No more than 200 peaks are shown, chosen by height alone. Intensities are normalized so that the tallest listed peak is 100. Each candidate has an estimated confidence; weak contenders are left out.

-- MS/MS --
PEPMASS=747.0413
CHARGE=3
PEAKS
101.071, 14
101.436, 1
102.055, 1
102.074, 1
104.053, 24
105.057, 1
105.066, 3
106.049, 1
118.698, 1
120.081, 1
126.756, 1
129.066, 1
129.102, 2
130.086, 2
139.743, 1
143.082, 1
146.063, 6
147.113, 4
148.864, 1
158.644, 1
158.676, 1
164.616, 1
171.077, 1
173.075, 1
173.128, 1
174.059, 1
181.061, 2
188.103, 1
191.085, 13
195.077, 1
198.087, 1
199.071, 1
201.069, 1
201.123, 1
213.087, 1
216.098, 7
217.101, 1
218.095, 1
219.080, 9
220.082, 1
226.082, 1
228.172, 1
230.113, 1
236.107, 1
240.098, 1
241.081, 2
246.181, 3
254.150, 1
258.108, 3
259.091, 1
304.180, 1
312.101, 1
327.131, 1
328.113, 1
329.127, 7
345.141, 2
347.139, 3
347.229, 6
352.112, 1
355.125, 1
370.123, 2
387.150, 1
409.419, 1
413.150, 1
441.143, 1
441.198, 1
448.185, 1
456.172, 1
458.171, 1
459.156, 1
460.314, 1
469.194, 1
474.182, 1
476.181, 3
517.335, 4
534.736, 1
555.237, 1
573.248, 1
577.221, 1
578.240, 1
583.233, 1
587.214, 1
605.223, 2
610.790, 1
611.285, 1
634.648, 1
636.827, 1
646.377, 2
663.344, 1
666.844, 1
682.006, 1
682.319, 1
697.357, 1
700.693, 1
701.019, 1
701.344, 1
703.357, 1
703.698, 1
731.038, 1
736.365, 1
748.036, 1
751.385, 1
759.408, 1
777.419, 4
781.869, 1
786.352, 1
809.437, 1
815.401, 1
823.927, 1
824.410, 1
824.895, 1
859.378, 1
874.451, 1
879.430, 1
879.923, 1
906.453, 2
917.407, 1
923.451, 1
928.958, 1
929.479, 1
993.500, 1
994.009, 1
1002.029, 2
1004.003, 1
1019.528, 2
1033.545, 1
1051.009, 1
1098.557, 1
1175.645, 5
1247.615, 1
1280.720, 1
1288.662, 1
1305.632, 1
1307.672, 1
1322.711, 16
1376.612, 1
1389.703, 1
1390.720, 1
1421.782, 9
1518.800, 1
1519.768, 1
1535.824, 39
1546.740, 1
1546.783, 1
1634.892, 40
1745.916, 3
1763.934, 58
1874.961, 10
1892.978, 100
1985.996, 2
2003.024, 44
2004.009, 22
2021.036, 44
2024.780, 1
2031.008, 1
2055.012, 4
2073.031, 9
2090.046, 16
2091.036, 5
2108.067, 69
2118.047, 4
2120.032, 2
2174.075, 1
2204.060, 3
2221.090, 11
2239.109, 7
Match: MSQEEVNVFRLEMEGITVK - 99%
Chemical formula: C96H159N25O32S2
Theoretical neutral mass: 2238.1024 Da
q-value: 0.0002
Protein: Probable ATP-dependent RNA helicase DDX46 (DDX46, Q7L014)
Residues: 345-363
Taxon: Homo sapiens
Stretches of unproven order: none
Fragment ions:
1892.978,y16
2108.067,y18
1763.934,y15
2021.036,y17
2003.024,y17-H2O
1634.892,y14
1535.824,y13
104.053,imm M
1322.711,y11
2090.046,y18-H2O
101.071,imm Q
191.085,a2
1874.961,y16-H2O
1421.782,y12
219.080,b2
2239.109,parent
216.098,int SQ
329.127,b3-H2O
347.229,y3
1175.645,y10
2091.036,y18-H2O isotope
147.113,y1
517.335,y5
777.419,y7
246.181,y2
347.139,b3
476.181,b4
258.108,int QE
1745.916,y15-H2O
345.141,int SQE
241.081,int EE-H2O
129.102,y1-H2O
906.453,y8
646.377,y6
605.223,b5
130.086,y1-NH3
201.069,b2-H2O
703.698,y18+++ isotope
102.055,imm E
703.357,y18+++
474.182,int SQEE
387.150,int QEE
587.214,b5-H2O
1518.800,y13-NH3
220.082,b2 isotope
448.185,a4
198.087,int SQ-H2O
458.171,b4-H2O
259.091,int EE
230.113,int QE-CO
759.408,y7-H2O
459.156,b4-NH3
105.057,imm M isotope
809.437,y14-NH3++
240.098,int QE-H2O
102.074,imm Q isotope
610.790,b10++
917.407,b8
120.081,imm F
460.314,y4
217.101,int SQ isotope
228.172,y2-H2O
201.123,int TV
327.131,int SQE-H2O
173.128,int TV-CO
188.103,int SQ-CO

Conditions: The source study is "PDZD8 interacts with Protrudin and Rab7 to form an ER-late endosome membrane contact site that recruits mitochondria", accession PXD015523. Species of origin: Homo sapiens. The sample: strain: HCT116; material: cells; treatment: DSP crosslinking; extract: immunoprecipitation, on-bead tryptic digest. For digestion, trypsin was used. What were the spectra measured on? Q Exactive Plus. Processing: isotope clusters collapsed and converted to charge 1; other peaks left as measured.